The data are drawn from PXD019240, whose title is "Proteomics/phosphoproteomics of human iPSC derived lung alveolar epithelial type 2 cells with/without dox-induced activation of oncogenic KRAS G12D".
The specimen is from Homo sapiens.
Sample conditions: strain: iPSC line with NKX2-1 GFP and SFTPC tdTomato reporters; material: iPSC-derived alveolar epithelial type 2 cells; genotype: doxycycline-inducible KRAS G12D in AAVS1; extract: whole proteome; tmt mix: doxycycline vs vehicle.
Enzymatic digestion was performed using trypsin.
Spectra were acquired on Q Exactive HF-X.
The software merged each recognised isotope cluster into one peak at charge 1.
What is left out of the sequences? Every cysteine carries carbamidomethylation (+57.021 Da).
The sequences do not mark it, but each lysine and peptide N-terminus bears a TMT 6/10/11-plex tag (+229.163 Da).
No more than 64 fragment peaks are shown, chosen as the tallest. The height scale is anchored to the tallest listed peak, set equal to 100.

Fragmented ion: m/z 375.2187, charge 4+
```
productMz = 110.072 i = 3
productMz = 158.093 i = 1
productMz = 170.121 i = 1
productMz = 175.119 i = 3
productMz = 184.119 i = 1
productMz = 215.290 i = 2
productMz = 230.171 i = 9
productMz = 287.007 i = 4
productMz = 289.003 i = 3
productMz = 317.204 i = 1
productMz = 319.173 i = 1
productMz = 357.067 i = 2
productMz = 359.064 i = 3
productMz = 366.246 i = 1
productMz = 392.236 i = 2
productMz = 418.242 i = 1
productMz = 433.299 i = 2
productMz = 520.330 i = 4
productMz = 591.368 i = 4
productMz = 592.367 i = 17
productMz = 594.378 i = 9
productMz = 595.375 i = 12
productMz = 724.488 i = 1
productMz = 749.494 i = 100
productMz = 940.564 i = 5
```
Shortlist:
  HKTDPSAAGR (prob. 90%)
Modifications: only the fixed ones | Monoisotopic mass: 1496.8465 Da | Error: -0.6 ppm | Share of listed intensity explained: 12% | Cleavages seen: 4 of 9 | Neutral mass: 1496.846 Da | Order taken from the database: T3-D4, P5-G9
Peak labels:
175.119 → y1
184.119 → b1²⁺
724.488 → b2
940.564 → b4
158.093 → y1-NH3
110.072 → immonium H
230.171 → whole tag